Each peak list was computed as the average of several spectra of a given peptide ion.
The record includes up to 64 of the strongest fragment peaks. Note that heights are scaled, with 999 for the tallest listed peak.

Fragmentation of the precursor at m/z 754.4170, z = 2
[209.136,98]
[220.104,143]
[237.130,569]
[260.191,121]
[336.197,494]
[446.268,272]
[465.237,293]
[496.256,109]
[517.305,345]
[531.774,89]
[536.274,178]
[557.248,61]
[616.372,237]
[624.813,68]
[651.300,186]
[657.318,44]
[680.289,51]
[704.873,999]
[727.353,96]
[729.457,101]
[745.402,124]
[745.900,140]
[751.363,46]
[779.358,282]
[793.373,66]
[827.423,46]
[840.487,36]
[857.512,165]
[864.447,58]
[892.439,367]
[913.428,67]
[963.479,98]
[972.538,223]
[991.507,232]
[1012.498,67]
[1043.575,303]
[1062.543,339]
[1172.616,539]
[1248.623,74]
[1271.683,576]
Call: VHVEADQIVAWLK (99%)
Mods: none; Protein: Protein disulfide-isomerase (PDI, P52588); Order not fixed by the main ion series: L12-K13
What each peak is: 209.136 a2, 237.130 b2, 260.191 y2, 336.197 b3, 446.268 y3, 465.237 b4, 496.256 b9(2+), 517.305 y4, 531.774 b10(2+), 536.274 b5, 616.372 y5, 624.813 b11(2+), 651.300 b6, 704.873 y12(2+), 729.457 y6, 745.402 p-H2O(2+), 745.900 p-NH3(2+), 751.363 a7, 779.358 b7, 840.487 y7-NH3, 857.512 y7, 864.447 a8, 892.439 b8, 972.538 y8, 991.507 b9, 1043.575 y9, 1062.543 b10, 1172.616 y10, 1248.623 b11, 1271.683 y11

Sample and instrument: The sample comes from Zea mays. For these spectra the fragmentation method was CID.